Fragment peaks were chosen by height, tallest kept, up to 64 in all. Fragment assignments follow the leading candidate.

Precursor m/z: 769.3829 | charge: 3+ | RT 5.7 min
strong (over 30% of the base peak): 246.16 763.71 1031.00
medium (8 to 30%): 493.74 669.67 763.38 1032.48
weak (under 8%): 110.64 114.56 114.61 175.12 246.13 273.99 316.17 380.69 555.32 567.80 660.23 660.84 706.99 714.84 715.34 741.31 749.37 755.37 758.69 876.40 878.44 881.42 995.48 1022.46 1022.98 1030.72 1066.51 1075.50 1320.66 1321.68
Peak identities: 175.12 [y1], 246.16 [y2], 316.17 [y6(2+)], 380.69 [y7(2+)], 493.74 [y9(2+)], 555.32 [b5], 567.80 [b11(2+)], 660.84 [b13(2+)], 669.67 [y19(3+)], 714.84 [y14(2+)], 715.34 [y14(2+) M+1], 763.38 [precursor-H2O(3+)], 763.71 [precursor-NH3(3+)], 876.40 [y17(2+)], 878.44 [b8], 995.48 [y19-NH3(2+)], 1022.46 [b20-NH3(2+)], 1031.00 [b20(2+)], 1066.51 [b21(2+)], 1320.66 [b13]
Sequence: AVEVRGHEAGKGEPEEGRGDAR (confidence 90%)
Formula: C93H152N34O35
Theoretical neutral mass: 2305.1159 Da
Matched intensity: 82%
Backbone bonds with an ion: 9 of 21
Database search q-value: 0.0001
Protein's organism: Acididesulfobacillus acetoxydans
Observed mass: 2305.127 Da
Order not shown by the fragments: A1-E3, V4-R5, G6-E8, A9-K11, G12-E13, P14-E15, G17-D20

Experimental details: Sample origin: Acididesulfobacillus acetoxydans. Conditions of this sample: strain: DSM 29876; material: cells; medium: anoxic basal medium with glycerol and yeast extract; time: mid-exponential phase; treatment: sulfate as electron acceptor (20 mM sulfate). Proteins were digested with trypsin. The fragmentation method was HCD, and the measurements were made on Orbitrap Exploris 480.